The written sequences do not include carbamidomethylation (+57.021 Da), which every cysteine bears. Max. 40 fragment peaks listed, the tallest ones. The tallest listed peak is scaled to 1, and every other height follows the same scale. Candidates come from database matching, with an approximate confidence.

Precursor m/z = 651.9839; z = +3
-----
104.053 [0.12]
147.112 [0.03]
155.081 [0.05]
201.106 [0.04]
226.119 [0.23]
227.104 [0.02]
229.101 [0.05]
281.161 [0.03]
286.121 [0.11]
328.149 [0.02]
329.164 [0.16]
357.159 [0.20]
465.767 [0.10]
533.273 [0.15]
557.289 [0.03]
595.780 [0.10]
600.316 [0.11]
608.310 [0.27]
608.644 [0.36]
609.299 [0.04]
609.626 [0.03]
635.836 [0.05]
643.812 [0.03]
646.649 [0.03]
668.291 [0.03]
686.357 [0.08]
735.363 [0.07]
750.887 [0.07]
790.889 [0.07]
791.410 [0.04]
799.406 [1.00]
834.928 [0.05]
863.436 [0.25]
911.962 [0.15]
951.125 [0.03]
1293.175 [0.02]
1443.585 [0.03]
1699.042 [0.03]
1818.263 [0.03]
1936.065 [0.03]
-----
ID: MPGAPETAPGDGAGASRQRK
Match probability: 90%
Modifications: none
Elemental formula: C79H132N28O28S
Theoretical neutral mass: 1952.9487 Da
Precursor mass error: -9.6 ppm
Share of listed intensity explained: 83%
Bond coverage: 10 of 19
Protein match: Rho-associated protein kinase 2 (ROCK2, O75116)
Taxon: Homo sapiens
Order taken from the database: P9-D11, G12-R19
Fragment matches:
147.112: y1 +K
465.767: y9++
600.316: y12++ +PGD
635.836: y13++ +A
686.357: y14++ +T
750.887: y15++ +E
799.406: y16++ +P
834.928: y17++ +A
863.436: y18++ +G
911.962: y19++ +P
608.310: y19+++
229.101: b2 +MP
286.121: b3 +G
357.159: b4 +A
790.889: y16-NH3++
201.106: a2
329.164: a4
155.081: internal PG
226.119: internal PGA
227.104: internal PE
328.149: internal PET
104.053: imm. M
608.644: y19+++ M+1

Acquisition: Organism(s): Homo sapiens. The enzyme used for digestion was trypsin. Fragmentation was carried out by HCD.